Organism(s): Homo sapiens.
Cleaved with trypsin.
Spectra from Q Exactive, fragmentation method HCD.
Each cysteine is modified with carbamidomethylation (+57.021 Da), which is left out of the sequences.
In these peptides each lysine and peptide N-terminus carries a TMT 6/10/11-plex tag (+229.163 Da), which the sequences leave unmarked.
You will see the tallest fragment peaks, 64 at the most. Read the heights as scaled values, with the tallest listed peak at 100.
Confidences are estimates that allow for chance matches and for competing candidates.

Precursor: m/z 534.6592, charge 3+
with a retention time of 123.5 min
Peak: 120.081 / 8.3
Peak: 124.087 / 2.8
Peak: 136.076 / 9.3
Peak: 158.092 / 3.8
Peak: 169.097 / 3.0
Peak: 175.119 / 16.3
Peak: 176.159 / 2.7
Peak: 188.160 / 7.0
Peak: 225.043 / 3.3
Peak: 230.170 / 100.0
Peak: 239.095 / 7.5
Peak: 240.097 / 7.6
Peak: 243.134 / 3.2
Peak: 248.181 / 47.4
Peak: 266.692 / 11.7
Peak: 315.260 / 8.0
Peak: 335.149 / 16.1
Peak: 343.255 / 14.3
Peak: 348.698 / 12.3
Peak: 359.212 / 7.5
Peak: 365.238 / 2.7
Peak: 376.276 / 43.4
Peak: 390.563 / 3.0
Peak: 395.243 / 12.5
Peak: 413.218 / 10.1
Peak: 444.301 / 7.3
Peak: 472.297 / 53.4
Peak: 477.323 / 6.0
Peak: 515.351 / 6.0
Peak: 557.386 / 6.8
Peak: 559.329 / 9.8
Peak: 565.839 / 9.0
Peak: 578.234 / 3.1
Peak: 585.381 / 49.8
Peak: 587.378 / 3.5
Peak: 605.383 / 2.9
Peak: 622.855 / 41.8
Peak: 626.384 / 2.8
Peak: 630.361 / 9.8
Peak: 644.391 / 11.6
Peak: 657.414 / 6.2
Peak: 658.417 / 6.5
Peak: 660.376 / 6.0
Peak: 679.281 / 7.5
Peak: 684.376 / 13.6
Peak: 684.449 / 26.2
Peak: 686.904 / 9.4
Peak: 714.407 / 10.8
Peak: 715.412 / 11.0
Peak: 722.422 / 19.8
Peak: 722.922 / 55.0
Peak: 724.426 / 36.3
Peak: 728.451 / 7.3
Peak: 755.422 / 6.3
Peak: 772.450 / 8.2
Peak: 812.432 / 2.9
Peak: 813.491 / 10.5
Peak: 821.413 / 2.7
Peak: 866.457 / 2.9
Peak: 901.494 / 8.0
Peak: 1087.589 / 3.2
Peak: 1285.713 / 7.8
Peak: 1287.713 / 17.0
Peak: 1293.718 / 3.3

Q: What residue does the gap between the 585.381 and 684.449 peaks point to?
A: The step is 99.068; valine (V) has residue mass 99.068 and matches it.

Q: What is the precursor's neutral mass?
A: 1600.956 Da, found by subtracting 1.00728 from the m/z and multiplying the difference by 3.

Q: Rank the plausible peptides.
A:
#1 LELVEQERK 99%

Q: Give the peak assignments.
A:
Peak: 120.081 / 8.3 [?]
Peak: 124.087 / 2.8 [?]
Peak: 136.076 / 9.3 [?]
Peak: 158.092 / 3.8 [?]
Peak: 169.097 / 3.0 [?]
Peak: 175.119 / 16.3 [?]
Peak: 176.159 / 2.7 [?]
Peak: 188.160 / 7.0 [?]
Peak: 225.043 / 3.3 [?]
Peak: 230.170 / 100.0 [intact tag]
Peak: 239.095 / 7.5 [?]
Peak: 240.097 / 7.6 [?]
Peak: 243.134 / 3.2 [?]
Peak: 248.181 / 47.4 [?]
Peak: 266.692 / 11.7 [y2^2+]
Peak: 315.260 / 8.0 [a1]
Peak: 335.149 / 16.1 [?]
Peak: 343.255 / 14.3 [b1]
Peak: 348.698 / 12.3 [?]
Peak: 359.212 / 7.5 [?]
Peak: 365.238 / 2.7 [?]
Peak: 376.276 / 43.4 [y1]
Peak: 390.563 / 3.0 [?]
Peak: 395.243 / 12.5 [y4^2+]
Peak: 413.218 / 10.1 [?]
Peak: 444.301 / 7.3 [a2]
Peak: 472.297 / 53.4 [b2]
Peak: 477.323 / 6.0 [?]
Peak: 515.351 / 6.0 [y2-NH3]
Peak: 557.386 / 6.8 [a3]
Peak: 559.329 / 9.8 [?]
Peak: 565.839 / 9.0 [y7^2+]
Peak: 578.234 / 3.1 [?]
Peak: 585.381 / 49.8 [b3]
Peak: 587.378 / 3.5 [?]
Peak: 605.383 / 2.9 [?]
Peak: 622.855 / 41.8 [?]
Peak: 626.384 / 2.8 [?]
Peak: 630.361 / 9.8 [y8^2+]
Peak: 644.391 / 11.6 [y3-NH3]
Peak: 657.414 / 6.2 [?]
Peak: 658.417 / 6.5 [?]
Peak: 660.376 / 6.0 [?]
Peak: 679.281 / 7.5 [?]
Peak: 684.376 / 13.6 [?]
Peak: 684.449 / 26.2 [b4]
Peak: 686.904 / 9.4 [?]
Peak: 714.407 / 10.8 [?]
Peak: 715.412 / 11.0 [?]
Peak: 722.422 / 19.8 [?]
Peak: 722.922 / 55.0 [?]
Peak: 724.426 / 36.3 [?]
Peak: 728.451 / 7.3 [?]
Peak: 755.422 / 6.3 [?]
Peak: 772.450 / 8.2 [y4-NH3]
Peak: 812.432 / 2.9 [?]
Peak: 813.491 / 10.5 [b5]
Peak: 821.413 / 2.7 [?]
Peak: 866.457 / 2.9 [?]
Peak: 901.494 / 8.0 [y5-NH3]
Peak: 1087.589 / 3.2 [?]
Peak: 1285.713 / 7.8 [?]
Peak: 1287.713 / 17.0 [?]
Peak: 1293.718 / 3.3 [?]

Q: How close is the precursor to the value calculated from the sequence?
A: The theoretical m/z is 534.6591, which gives an error of +0.2 ppm.